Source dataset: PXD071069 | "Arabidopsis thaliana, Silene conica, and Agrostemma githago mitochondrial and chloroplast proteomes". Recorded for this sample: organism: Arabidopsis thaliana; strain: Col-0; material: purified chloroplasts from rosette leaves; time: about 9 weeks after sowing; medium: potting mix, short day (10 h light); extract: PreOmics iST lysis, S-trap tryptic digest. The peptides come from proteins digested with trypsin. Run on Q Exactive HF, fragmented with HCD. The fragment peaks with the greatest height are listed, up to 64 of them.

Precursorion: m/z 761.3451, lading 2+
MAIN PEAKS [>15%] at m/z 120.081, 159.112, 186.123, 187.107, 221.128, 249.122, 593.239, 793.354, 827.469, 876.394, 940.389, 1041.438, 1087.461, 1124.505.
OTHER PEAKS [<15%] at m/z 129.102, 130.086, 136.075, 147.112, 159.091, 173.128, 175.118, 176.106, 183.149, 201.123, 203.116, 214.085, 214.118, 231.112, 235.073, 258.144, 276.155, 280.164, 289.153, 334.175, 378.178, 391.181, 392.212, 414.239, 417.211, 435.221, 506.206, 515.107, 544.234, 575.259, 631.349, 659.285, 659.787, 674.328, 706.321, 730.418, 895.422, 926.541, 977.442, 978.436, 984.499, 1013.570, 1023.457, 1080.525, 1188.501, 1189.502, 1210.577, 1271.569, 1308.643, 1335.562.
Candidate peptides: {"SVFTFM(ox)SLSDDEK": 0.99}
Modifications: oxidation on M6
Elemental formula: C66H100N14O25S
Calculated monoisotopic mass: 1520.6705 Da
Intensity explained: 69%
Bonds covered: 11 of 12
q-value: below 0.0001
Measured neutral mass: 1520.676 Da
Matched peaks: 120.081 imm. F, 159.112 a2, 793.354 y7, 187.107 b2, 940.389 y8, 593.239 y5, 221.128 internal-FT-CO, 1087.461 y9, 249.122 internal-FT, 1124.505 y10-CH4SO, 876.394 y8-CH4SO, 276.155 y2, 706.321 y6, 129.102 y1-H2O, 1023.457 y9-CH4SO, 1189.502 y10 iso1, 1271.569 y11-CH4SO, 1188.501 y10, 1335.562 y11, 147.112 y1, 231.112 internal-FT-H2O, 334.175 b3, 417.211 b4-H2O, 391.181 y3, 506.206 y4, 258.144 y2-H2O, 544.234 y9²⁺, 659.787 y11-H2O²⁺ iso1, 201.123 internal-SL, 173.128 internal-SL-CO, 130.086 y1-NH3, 659.285 y11-H2O²⁺, 435.221 b4, 235.073 internal-M(ox)S